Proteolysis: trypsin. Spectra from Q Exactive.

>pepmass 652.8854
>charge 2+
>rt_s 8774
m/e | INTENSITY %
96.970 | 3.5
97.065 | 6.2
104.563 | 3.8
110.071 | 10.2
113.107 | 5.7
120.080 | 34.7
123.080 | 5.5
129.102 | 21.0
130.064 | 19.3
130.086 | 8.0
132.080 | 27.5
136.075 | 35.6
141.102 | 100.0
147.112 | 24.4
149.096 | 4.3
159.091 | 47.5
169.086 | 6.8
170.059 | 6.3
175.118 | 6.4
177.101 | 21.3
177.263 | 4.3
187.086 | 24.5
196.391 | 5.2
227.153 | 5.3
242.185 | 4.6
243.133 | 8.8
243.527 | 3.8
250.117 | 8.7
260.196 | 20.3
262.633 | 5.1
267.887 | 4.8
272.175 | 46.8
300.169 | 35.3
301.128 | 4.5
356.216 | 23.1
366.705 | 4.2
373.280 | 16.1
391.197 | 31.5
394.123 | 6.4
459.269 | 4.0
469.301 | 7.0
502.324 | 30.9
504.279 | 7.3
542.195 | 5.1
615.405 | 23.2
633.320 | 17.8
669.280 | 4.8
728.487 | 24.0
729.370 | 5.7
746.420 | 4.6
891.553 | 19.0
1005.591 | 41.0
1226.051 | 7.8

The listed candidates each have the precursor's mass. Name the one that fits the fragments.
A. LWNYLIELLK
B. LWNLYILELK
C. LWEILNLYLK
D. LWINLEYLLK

Answer A: LWNYLIELLK. Matched b and y ion counts: 9 for A, 7 for B, 4 for C and 5 for D.

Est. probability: 99%
Interpreted peaks:
* 147.112 = y1
* 260.196 = y2
* 373.280 = y3
* 502.324 = y4
* 615.405 = y5
* 728.487 = y6
* 891.553 = y7
* 1005.591 = y8
* 300.169 = b2
* 129.102 = y1-H2O
* 130.086 = y1-NH3
* 242.185 = y2-H2O
* 272.175 = a2
* 243.133 = int IE
* 301.128 = int WN
* 356.216 = int LIE
* 391.197 = int NYL
* 469.301 = int LIEL
* 504.279 = int NYLI
* 136.075 = immonium Y
* 159.091 = immonium W